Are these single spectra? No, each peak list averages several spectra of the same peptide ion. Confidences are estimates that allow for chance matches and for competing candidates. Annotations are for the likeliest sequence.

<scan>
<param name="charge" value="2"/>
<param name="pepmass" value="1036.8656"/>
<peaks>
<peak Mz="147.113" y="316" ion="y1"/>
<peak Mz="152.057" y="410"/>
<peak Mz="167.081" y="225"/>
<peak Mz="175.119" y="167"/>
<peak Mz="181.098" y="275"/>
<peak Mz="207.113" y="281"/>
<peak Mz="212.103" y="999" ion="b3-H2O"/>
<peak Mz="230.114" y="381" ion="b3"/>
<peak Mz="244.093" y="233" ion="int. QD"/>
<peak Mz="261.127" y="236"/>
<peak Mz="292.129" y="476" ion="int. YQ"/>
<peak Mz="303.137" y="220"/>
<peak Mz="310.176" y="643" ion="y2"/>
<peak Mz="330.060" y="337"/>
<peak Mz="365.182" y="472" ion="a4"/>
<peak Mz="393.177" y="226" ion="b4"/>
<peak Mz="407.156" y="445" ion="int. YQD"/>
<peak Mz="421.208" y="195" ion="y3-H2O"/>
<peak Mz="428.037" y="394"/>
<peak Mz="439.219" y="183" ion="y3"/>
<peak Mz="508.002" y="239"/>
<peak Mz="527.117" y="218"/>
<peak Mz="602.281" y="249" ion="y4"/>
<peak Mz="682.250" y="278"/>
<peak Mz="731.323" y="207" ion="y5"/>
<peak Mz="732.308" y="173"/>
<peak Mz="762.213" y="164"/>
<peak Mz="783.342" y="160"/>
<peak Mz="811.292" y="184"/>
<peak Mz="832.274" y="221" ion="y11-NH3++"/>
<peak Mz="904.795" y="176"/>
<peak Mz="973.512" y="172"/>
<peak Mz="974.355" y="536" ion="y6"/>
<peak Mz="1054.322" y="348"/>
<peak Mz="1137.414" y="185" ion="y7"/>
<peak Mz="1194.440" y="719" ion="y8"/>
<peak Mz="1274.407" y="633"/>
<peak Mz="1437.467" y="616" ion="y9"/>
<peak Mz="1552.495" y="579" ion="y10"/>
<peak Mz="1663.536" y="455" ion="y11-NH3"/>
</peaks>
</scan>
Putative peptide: ASAYQDY[Phospho]GYY[Phospho]EYEYK, 50%; else ASAYQDY[Phospho]GYYEY[Phospho]EYK, 35%; else ASAYQDYGY[Phospho]Y[Phospho]EYEYK, 5%
The fragments leave the site open.
Source protein: Tyrosine-protein kinase wzc (wzc, P76387); Position in protein: 702-716; Species: Escherichia coli

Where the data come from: Organism: Escherichia coli. Fragmented by HCD.